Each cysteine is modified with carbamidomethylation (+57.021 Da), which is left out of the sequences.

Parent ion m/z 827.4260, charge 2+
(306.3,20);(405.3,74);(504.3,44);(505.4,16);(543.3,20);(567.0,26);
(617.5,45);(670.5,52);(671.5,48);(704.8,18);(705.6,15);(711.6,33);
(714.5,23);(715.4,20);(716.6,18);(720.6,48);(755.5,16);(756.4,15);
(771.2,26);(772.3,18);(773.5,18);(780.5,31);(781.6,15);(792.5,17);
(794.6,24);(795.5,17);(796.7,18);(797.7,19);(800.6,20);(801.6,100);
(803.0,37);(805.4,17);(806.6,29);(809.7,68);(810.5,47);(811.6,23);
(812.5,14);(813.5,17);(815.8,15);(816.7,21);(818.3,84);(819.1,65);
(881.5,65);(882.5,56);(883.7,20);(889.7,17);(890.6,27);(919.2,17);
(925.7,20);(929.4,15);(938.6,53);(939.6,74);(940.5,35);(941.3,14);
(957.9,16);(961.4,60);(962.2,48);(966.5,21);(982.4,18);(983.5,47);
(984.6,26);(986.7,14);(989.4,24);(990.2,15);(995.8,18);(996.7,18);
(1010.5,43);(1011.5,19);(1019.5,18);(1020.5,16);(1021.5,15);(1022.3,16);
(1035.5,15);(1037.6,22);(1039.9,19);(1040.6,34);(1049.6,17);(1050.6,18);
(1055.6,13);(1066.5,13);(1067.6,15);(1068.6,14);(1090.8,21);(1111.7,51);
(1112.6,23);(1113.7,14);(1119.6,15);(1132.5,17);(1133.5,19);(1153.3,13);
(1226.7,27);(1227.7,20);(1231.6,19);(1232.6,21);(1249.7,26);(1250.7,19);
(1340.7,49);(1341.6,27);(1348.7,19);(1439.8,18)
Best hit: ITVNDTETYLVVMR - 99%
Mods: none
Molecular formula: C72H120N18O24S
Theoretical neutral mass: 1652.8444 Da
Intensity explained: 32%
Bonds covered: 11 of 13
Residues the ladder does not order: I1-T2, M13-R14
What each peak is:
mz,ion
818.3,prec-H2O++
405.3,y3
881.5,y7
1111.7,y9
1340.7,y11
720.6,y12++
617.5,y5
504.3,y4
1010.5,y8
780.5,y6
1226.7,y10
1341.6,y11 M+1
1249.7,b11
1112.6,y9 M+1
1037.6,b9
1232.6,b11-NH3
1227.7,y10 M+1
306.3,y2
543.3,b5
1348.7,b12
1011.5,y8 M+1
1231.6,b11-H2O
1250.7,b11 M+1
1439.8,y12
1019.5,b9-H2O
1132.5,b10-H2O
505.4,y4 M+1
781.6,y6 M+1

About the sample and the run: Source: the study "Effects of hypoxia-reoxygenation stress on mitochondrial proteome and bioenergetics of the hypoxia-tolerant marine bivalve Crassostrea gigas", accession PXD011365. Organism of origin: Magallana gigas. Experimental condition: material: gill mitochondria; extract: phosphoprotein-enriched mitochondrial proteins. Digestion of the proteins employed trypsin. Low-resolution MS/MS; allow 0.5 m/z on fragment masses.